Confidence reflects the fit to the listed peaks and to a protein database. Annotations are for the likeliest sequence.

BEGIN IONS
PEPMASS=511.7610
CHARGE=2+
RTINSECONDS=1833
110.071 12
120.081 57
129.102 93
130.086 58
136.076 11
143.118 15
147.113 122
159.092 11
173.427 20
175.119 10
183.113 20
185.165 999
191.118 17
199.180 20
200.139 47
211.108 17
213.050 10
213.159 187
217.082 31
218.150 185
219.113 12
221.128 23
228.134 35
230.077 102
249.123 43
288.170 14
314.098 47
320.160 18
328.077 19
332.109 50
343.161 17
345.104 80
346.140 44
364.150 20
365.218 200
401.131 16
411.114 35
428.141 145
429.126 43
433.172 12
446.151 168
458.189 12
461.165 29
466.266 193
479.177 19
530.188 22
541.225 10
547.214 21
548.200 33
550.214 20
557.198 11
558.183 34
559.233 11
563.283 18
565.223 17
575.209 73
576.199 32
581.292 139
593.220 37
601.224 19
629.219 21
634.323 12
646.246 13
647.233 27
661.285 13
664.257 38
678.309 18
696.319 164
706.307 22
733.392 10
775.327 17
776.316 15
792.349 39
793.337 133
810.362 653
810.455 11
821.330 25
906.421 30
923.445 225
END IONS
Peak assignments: y1 +K (147.113) | y2 +A (218.150) | y3 +F (365.218) | y4 +T (466.266) | y5 +D (581.292) | y6 +D (696.319) | y7 +N (810.362) | y8 +L (923.445) | b2 +VL (213.159) | y1-H2O (129.102) | y1-NH3 (130.086) | y2-H2O (200.139) | y5-H2O (563.283) | y6-H2O (678.309) | y7-H2O (792.349) | y7-NH3 (793.337) | y8-NH3 (906.421) | a2 (185.165) | internal FA-CO (191.118) | internal DT (217.082) | internal FA (219.113) | internal TF-CO (221.128) | internal LN (228.134) | internal ND (230.077) | internal TF (249.123) | internal DDT-H2O (314.098) | internal TFA (320.160) | internal DDT (332.109) | internal LND (343.161) | internal NDD (345.104) | internal DTF-H2O (346.140) | internal DTF (364.150) | internal NDDT (446.151) | internal LNDD (458.189) | internal DDTF (479.177) | imm F (120.081)
Peptide candidates: {"VLNDDTFAK": "confident, 99%"}
Modifications: none; Theoretical neutral mass: 1021.5080 Da; Mass error: -0.6 ppm; Explained intensity: 81%; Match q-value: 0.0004; Protein match: D-3-phosphoglycerate dehydrogenase (BvPGDHb, A0A1Z4EAX4); Location: 290-298; Protein's organism: Beta vulgaris; Precursor neutral mass: 1021.507 Da; Order not fixed by the main ion series: none

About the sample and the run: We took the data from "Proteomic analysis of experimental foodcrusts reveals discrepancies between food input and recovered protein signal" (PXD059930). Enzymatic digestion was performed using trypsin. The fragmentation method was HCD, and the measurements were made on Orbitrap Fusion.